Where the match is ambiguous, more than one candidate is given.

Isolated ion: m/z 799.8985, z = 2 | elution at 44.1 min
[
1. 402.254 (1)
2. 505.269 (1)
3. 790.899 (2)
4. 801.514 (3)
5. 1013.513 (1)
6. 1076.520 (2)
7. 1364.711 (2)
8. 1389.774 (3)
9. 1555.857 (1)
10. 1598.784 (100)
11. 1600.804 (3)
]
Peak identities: 402.254 y3+; 790.899 precursor-H2O++; 1076.520 y9-NH3+; 1364.711 y12+; 1598.784 precursor+
Likeliest peptide: YAAVTQFEATDARR (0.60)
Neutral mass: 1597.782 Da

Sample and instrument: The sample is from Homo sapiens. Sample conditions: material: esophageal biopsy. Cleavage enzyme: trypsin. These spectra were measured on timsTOF Pro 2.